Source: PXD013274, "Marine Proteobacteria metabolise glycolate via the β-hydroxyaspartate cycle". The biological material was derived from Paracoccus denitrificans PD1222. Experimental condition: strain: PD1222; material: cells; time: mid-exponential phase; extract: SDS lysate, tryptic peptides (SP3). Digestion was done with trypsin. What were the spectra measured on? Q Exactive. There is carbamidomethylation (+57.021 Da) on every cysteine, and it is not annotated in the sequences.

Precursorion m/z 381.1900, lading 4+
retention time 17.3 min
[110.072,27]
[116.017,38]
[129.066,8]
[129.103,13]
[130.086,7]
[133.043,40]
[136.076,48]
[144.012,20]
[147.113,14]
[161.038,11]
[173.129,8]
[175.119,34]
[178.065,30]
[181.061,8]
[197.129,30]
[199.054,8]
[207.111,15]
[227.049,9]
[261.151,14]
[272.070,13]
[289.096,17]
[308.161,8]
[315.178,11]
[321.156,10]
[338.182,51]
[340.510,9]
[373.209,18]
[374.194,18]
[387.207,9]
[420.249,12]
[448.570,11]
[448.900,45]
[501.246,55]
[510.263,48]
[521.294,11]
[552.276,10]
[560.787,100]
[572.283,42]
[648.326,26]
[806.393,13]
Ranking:
1. CQLTGRPHAYYR [high, 99%]
Cleavages seen: 8 of 11
Protein match: Small ribosomal subunit protein uS14 (rpsN, A1B040)
Location: 64-75
Protein's organism: Paracoccus denitrificans
Annotation:
[110.072,27] (imm. H)
[116.017,38] (none)
[129.066,8] (none)
[129.103,13] (none)
[130.086,7] (none)
[133.043,40] (a1)
[136.076,48] (imm. Y)
[144.012,20] (none)
[147.113,14] (none)
[161.038,11] (none)
[173.129,8] (none)
[175.119,34] (y1)
[178.065,30] (none)
[181.061,8] (none)
[197.129,30] (none)
[199.054,8] (none)
[207.111,15] (none)
[227.049,9] (none)
[261.151,14] (none)
[272.070,13] (b2-NH3)
[289.096,17] (b2)
[308.161,8] (none)
[315.178,11] (internal TGR)
[321.156,10] (y2-NH3)
[338.182,51] (y2)
[340.510,9] (y8³⁺)
[373.209,18] (none)
[374.194,18] (y9³⁺)
[387.207,9] (none)
[420.249,12] (none)
[448.570,11] (none)
[448.900,45] (none)
[501.246,55] (y3)
[510.263,48] (y8²⁺)
[521.294,11] (none)
[552.276,10] (y9-NH3²⁺)
[560.787,100] (y9²⁺)
[572.283,42] (y4)
[648.326,26] (none)
[806.393,13] (y6)